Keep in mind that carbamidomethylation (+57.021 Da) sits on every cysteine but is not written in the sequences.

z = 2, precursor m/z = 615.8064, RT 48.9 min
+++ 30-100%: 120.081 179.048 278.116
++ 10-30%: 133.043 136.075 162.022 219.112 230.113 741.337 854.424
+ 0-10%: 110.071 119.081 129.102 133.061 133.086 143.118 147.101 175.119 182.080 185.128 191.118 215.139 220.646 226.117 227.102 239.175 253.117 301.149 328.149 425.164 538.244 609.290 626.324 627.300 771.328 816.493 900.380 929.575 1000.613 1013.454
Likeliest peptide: DPETLANLVVC (confidence 99%)
Chemical formula: C52H87N13O19S
Calculated mass: 1229.5962 Da
Mass error: +1.7 ppm
Cleavages seen: 5 of 10
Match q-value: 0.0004
Precursor neutral mass: 1229.598 Da
Fragment assignments: 179.048 y1+, 278.116 y2+, 854.424 b8+, 741.337 b7+, 133.043 imm C(cam), 627.300 b6+, 538.244 b5-H2O+, 215.139 internal TL, 609.290 b6-H2O+, 328.149 internal PET, 425.164 b4-H2O+, 227.102 internal PE, 185.128 internal LA

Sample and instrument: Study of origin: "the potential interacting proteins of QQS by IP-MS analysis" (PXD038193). Sample from Arabidopsis thaliana. Experimental condition: material: anthers; time: flower stage 12-15; genotype: QQS overexpression (35S:QQS-GFP); extract: anti-GFP immunoprecipitation. enzyme=trypsin. MS/MS on LTQ, fragmentation by HCD.